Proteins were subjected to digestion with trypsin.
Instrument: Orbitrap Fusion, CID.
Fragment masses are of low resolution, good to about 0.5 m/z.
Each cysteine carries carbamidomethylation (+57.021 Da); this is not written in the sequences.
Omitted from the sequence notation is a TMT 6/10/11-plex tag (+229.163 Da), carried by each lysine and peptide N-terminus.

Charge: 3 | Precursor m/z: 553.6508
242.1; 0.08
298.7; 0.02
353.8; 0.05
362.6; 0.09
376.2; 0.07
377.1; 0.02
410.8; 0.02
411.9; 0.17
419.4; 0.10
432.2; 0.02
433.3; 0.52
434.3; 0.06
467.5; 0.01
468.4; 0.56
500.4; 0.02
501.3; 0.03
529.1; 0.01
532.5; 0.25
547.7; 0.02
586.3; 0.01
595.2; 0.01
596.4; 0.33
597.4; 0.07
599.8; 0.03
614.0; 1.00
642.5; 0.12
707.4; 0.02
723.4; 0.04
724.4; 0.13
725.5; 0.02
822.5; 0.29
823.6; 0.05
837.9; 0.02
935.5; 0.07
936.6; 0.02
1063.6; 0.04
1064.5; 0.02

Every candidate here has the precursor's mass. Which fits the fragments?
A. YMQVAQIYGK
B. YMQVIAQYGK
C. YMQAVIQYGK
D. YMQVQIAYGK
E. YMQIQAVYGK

It's C: YMQAVIQYGK.

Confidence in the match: 99%
Fragment matches:
376.2,y(1)
433.3,y(2)
596.4,y(3)
298.7,y(3)(2+)
724.4,y(4)
419.4,y(5)(2+)
723.4,b(4)
822.5,b(5)
411.9,b(5)(2+)
935.5,b(6)
468.4,b(6)(2+)
1063.6,b(7)
532.5,b(7)(2+)
614.0,b(8)(2+)
642.5,b(9)(2+)
362.6,y(4)(2+) or b(4)(2+)
377.1,y(1) M+1
434.3,y(2) M+1
597.4,y(3) M+1
725.5,y(4) M+1
823.6,b(5) M+1
1064.5,b(7) M+1